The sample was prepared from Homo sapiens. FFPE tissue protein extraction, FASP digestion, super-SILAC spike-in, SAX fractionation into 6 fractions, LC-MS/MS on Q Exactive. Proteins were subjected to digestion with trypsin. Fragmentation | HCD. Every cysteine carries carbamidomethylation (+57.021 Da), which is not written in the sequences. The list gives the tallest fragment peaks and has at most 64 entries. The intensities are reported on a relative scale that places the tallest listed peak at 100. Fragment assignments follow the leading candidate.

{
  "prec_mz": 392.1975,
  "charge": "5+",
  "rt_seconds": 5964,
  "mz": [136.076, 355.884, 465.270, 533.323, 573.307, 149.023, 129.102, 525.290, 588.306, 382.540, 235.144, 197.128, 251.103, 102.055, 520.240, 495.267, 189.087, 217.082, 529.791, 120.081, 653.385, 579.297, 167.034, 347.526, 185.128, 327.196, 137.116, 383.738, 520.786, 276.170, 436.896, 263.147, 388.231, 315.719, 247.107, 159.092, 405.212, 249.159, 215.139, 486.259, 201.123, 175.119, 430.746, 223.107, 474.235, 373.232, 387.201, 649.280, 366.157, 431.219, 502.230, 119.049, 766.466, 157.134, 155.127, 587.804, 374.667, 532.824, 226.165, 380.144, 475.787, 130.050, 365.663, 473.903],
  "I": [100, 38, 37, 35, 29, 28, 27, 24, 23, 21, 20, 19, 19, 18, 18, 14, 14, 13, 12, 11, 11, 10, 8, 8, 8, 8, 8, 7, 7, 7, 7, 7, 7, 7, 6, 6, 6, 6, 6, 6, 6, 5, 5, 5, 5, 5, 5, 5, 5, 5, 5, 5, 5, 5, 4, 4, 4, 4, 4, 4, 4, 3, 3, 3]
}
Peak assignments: 136.076 imm. Y | 465.270 y7++ | 573.307 y9++ | 525.290 y4 | 382.540 y9+++ | 251.103 internal YS | 102.055 imm. E | 520.240 b4 | 189.087 internal SE-CO | 217.082 internal SE | 529.791 y8++ | 120.081 imm. F | 653.385 y5 | 327.196 y5++ | 383.738 y6++ | 520.786 y8-H2O++ | 276.170 b2 | 436.896 y10+++ | 263.147 y4++ | 388.231 y3 | 405.212 b3 | 175.119 y1 | 223.107 internal YS-CO | 387.201 b3-H2O | 649.280 b5 | 502.230 b4-H2O | 766.466 y6 | 380.144 internal EYS
Assignment: KFEDEYSEYLKHNVR
Certainty: firm, 99%
PTMs: none | Matched intensity: 54% | Species: Homo sapiens | Observed mass: 1955.951 Da | Order not fixed by the main ion series: K1-F2, N13-V14